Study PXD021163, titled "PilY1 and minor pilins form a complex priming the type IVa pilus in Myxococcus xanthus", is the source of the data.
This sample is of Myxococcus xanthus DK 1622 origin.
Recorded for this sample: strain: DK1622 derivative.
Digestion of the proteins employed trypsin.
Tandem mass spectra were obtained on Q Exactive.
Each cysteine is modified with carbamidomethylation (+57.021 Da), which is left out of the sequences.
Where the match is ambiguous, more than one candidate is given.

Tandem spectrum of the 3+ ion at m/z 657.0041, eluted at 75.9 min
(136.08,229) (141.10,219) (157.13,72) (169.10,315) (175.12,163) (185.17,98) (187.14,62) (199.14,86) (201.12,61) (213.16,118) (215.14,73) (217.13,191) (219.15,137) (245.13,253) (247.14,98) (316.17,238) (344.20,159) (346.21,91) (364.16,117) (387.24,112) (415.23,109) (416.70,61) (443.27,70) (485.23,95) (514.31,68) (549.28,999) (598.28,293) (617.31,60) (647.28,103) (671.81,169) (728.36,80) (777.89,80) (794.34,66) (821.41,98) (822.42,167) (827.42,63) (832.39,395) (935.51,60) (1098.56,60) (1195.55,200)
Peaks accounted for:
* 175.12 = y1 +R
* 549.28 = y5
* 832.39 = y8 +PAD
* 416.70 = y8++
* 485.23 = y9++ +H
* 1195.55 = y11 +PE
* 598.28 = y11++
* 671.81 = y12++ +F
* 728.36 = y13++ +I
* 777.89 = y14++ +V
* 827.42 = y15++ +V
* 169.10 = b2 +AP
* 316.17 = b3 +F
* 415.23 = b4 +V
* 514.31 = b5 +V
* 647.28 = y6-NH3
* 141.10 = a2
* 387.24 = a4
* 185.17 = int. VI-CO
* 199.14 = int. VV
* 213.16 = int. VI
* 217.13 = int. PF-CO
* 219.15 = int. FV-CO
* 245.13 = int. PF
* 247.14 = int. FV
* 344.20 = int. PFV
* 346.21 = int. FVV
* 364.16 = int. PEH
* 443.27 = int. PFVV
* 136.08 = Y immonium
First choice: APFVVIFPEHPADPGGYR, 99%
Modified residues: none; Chemical formula: C94H133N23O24; Precursor error: +0.6 ppm; Intensity explained: 87%; From protein: Zinc finger/thioredoxin putative domain-containing protein (MXAN_5813, Q1D073); Protein's organism: Myxococcus xanthus; Measured neutral mass: 1967.990 Da; Residues whose order the peaks leave open: A1-P2, P8-E9, P11-D13, P14-Y17